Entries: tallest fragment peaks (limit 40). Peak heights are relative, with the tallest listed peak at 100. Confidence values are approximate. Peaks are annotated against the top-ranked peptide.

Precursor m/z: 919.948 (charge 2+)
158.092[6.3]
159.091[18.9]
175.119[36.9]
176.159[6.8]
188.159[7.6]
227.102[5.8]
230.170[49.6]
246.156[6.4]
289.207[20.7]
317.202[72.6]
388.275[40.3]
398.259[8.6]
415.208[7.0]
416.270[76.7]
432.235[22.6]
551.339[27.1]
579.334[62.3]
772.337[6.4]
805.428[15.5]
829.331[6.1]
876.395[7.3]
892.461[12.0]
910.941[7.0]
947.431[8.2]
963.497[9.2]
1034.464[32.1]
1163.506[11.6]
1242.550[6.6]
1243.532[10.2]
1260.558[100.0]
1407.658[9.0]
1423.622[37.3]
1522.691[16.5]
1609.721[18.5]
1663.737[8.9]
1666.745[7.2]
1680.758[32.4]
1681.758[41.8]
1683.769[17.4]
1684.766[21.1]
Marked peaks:
158.092	y1-NH3+
159.091	imm W
175.119	y1+
227.102	int PE
230.170	cleaved tag
246.156	y2+
289.207	a1+
317.202	b1+
388.275	a2+
398.259	b2-H2O+
415.208	y3-NH3+
416.270	b2+
432.235	y3+
551.339	a3+
579.334	b3+
772.337	y6-NH3+
805.428	b5+
876.395	y7+
892.461	b6+
910.941	precursor-H2O++
947.431	y8+
963.497	b7+
1034.464	y9+
1163.506	y10+
1242.550	y11-H2O+
1243.532	y11-NH3+
1260.558	y11+
1407.658	b11+
1423.622	y12+
1522.691	y13+
Peptide: [TMT6plex]-SVYPESASNNEWAR
Match probability: 99%
Theoretical neutral mass: 1837.8798 Da | Matched intensity: 82% | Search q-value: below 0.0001 | Neutral mass: 1837.881 Da

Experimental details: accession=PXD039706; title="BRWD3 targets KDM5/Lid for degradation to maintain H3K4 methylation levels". Species sampled: Drosophila melanogaster. Conditions of this sample: material: embryos; time: 18-24 h after egg laying; extract: anti-HA immunoprecipitation; mixed conditions: BRWD3-HA IP and Oregon-R control IP, 3 replicates each. The peptides result from digestion with trypsin. Peptides were fragmented with HCD and the spectra were recorded on Orbitrap Fusion.